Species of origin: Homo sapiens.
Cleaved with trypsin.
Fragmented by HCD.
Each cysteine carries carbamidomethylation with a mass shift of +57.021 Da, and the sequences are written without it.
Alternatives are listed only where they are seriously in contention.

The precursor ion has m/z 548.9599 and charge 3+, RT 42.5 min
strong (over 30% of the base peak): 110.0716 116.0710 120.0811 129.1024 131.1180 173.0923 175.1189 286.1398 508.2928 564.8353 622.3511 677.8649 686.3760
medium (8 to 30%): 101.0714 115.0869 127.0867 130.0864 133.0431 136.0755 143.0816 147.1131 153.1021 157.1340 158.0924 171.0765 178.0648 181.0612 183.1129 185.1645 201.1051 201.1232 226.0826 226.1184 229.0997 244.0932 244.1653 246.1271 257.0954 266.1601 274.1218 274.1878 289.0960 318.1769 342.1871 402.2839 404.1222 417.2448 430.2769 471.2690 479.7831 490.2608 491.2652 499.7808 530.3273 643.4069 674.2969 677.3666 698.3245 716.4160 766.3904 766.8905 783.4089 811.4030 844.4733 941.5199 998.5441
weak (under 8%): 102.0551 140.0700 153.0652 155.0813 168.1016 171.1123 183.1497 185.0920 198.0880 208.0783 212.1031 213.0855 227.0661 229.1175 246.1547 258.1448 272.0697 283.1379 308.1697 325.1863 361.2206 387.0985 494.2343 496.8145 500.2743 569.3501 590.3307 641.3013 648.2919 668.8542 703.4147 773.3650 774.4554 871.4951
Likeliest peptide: LCQDLGPGAFRLAAR (0.99)
Mass error: +0.8 ppm | Bond coverage: 9 of 14 | Source protein: Alpha-2-antiplasmin (SERPINF2, P08697) | Residues: 151-165 | Neutral mass: 1643.858 Da | Order not fixed by the main ion series: P7-R11, L12-A13
Fragment assignments: immonium Q at 101.0714, immonium F at 120.0811, immonium C(cam) at 133.0431, y1-NH3 at 158.0924, y1 at 175.1189, internal GPG at 212.1031, internal PGA at 226.1184, a2 at 246.1271, y2 at 246.1547, b2 at 274.1218, internal GPGA at 283.1379, internal DLG at 286.1398, internal LGPG at 325.1863, internal CQD at 404.1222, y4 at 430.2769, y9-NH3++ at 471.2690, y9++ at 479.7831, y10-NH3++ at 499.7808, y10++ at 508.2928, y11++ at 564.8353, y5-NH3 at 569.3501, y12++ at 622.3511, y13-H2O++ at 677.3666, y13-NH3++ at 677.8649, y13++ at 686.3760, y6-NH3 at 716.4160, y14++ at 766.3904, y14++ isotope at 766.8905, y8-NH3 at 844.4733, y10-NH3 at 998.5441